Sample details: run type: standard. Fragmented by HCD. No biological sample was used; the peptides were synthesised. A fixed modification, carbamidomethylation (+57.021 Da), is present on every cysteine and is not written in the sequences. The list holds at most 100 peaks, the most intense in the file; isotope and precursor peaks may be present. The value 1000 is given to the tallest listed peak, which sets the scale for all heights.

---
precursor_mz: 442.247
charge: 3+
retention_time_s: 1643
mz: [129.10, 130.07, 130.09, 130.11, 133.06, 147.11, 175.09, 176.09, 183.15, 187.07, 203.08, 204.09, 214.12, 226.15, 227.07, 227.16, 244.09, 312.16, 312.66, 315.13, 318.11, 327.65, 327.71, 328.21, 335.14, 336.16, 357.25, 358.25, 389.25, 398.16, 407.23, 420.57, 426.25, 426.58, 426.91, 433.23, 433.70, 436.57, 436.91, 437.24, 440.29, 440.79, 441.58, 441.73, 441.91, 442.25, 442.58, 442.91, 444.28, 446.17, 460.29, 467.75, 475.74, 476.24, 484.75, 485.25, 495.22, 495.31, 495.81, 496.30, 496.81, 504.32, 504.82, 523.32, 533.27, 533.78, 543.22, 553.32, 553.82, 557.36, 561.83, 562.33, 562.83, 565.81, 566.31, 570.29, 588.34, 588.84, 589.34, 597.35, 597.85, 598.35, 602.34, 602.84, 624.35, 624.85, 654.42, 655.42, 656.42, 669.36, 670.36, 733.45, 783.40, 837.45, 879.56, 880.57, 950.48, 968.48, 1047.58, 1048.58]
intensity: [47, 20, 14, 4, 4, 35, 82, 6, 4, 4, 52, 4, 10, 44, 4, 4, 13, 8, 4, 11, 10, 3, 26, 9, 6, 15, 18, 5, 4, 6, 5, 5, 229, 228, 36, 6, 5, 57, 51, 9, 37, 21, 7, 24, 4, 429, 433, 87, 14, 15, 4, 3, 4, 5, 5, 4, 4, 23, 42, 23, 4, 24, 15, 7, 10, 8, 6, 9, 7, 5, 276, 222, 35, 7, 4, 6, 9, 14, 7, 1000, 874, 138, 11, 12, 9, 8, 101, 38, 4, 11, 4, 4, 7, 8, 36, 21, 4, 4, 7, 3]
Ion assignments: [(147.11, "y1 +K"), (357.25, "y3 +PL"), (444.28, "y4 +S"), (557.36, "y5 +I"), (654.42, "y6 +P"), (327.71, "y6++"), (879.56, "y8 +PK"), (440.29, "y8++"), (504.32, "y9++ +Q"), (561.83, "y10++ +D"), (597.35, "y11++ +A"), (203.08, "b2 +MA"), (318.11, "b3 +D"), (446.17, "b4 +Q"), (543.22, "b5 +P"), (336.16, "b6++ +K"), (968.48, "b9 +PIS"), (484.75, "b9++"), (533.27, "b10++ +P"), (129.10, "y1-H2O"), (130.09, "y1-NH3"), (495.31, "y9-H2O++"), (495.81, "y9-NH3++"), (553.32, "y10-NH3++"), (588.34, "y11-H2O++"), (588.84, "y11-NH3++"), (327.65, "b6-NH3++"), (950.48, "b9-H2O"), (475.74, "b9-H2O++"), (175.09, "a2"), (436.57, "precursor-NH3+++"), (442.25, "precursor+++"), (187.07, "int(AD)"), (226.15, "int(PK)"), (244.09, "int(DQ)"), (315.13, "int(ADQ)"), (523.32, "int(PKPIS)"), (130.11, "y1-H2O 13C"), (176.09, "a2 13C"), (204.09, "b2 13C"), (227.16, "int(PK) 13C"), (328.21, "y6++ 13C"), (358.25, "y3 13C"), (436.91, "precursor-NH3+++ 13C"), (437.24, "precursor-NH3+++ 13C2"), (440.79, "y8++ 13C"), (442.58, "precursor+++ 13C"), (442.91, "precursor+++ 13C2"), (485.25, "b9++ 13C"), (496.30, "y9-NH3++ 13C"), (496.81, "y9-NH3++ 13C2"), (504.82, "y9++ 13C"), (533.78, "b10++ 13C"), (553.82, "y10-NH3++ 13C"), (562.33, "y10++ 13C"), (562.83, "y10++ 13C2"), (589.34, "y11-NH3++ 13C"), (597.85, "y11++ 13C"), (598.35, "y11++ 13C2"), (655.42, "y6 13C"), (656.42, "y6 13C2"), (880.57, "y8 13C")]
Candidate sequences: {"MADQPKPISPLK": "99%"}
Formula: C59H101N15O17S | Calculated monoisotopic mass: 1323.7221 Da | Share of listed intensity explained: 86% | Order not shown by the fragments: none